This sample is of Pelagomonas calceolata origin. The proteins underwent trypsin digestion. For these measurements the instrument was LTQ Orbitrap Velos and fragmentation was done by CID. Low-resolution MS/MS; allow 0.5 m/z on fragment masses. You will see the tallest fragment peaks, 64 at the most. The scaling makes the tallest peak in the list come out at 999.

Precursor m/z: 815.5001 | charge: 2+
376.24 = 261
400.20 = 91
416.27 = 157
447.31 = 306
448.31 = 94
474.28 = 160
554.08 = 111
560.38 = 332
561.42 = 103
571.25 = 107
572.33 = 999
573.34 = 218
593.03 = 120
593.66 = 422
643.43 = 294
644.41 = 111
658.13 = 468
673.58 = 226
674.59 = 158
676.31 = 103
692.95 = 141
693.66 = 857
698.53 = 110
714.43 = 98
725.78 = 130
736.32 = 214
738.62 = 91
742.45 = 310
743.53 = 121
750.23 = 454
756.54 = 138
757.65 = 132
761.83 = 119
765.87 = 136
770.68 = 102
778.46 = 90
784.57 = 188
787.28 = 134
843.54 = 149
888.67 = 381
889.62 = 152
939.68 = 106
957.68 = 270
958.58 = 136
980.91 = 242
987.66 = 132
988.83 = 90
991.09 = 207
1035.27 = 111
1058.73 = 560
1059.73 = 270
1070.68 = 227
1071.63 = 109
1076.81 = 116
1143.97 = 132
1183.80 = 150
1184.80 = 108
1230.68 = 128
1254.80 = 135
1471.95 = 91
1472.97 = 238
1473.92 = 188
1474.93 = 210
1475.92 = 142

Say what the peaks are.
376.24 -> y1, 447.31 -> y2, 560.38 -> y3, 673.58 -> y4, 888.67 -> y6, 987.66 -> y7, 1058.73 -> y8, 1230.68 -> y10, 400.20 -> b2, 572.33 -> b4, 643.43 -> b5, 742.45 -> b6, 957.68 -> b8, 1070.68 -> b9, 1183.80 -> b10, 1254.80 -> b11, 784.57 -> y5-NH3, 448.31 -> y2 M+1, 561.42 -> y3 M+1, 573.34 -> b4 M+1, 644.41 -> b5 M+1, 743.53 -> b6 M+1, 889.62 -> y6 M+1, 958.58 -> b8 M+1, 988.83 -> y7 M+1, 1059.73 -> y8 M+1, 1071.63 -> b9 M+1, 1184.80 -> b10 M+1

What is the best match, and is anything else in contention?
[+229.1629]-GLGDAVSQILAK[+229.1629] (confidence 0.99)